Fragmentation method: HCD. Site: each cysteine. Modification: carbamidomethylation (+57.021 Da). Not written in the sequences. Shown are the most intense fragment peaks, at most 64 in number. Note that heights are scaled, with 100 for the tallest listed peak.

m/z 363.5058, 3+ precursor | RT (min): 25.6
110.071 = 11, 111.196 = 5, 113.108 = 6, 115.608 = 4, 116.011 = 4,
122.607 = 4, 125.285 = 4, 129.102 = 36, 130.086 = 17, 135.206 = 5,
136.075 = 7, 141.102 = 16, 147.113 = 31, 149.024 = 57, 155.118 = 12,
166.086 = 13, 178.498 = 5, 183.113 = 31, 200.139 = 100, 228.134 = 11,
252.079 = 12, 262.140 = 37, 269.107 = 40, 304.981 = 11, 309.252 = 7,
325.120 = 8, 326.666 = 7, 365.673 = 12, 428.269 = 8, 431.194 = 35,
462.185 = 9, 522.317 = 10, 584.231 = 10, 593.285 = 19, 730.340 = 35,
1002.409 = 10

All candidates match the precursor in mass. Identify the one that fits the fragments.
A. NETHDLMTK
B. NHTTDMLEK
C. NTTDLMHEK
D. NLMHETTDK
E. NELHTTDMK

The peptide is NLMHETTDK (D).

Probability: 0.99
Peak annotations:
200.139,a2+
269.107,int(MH)
262.140,y2+
129.102,y1-H2O+
730.340,y6+
431.194,y7++
147.113,y1+
593.285,y5+
130.086,y1-NH3+
365.673,y6++
228.134,b2+
110.071,Imm-H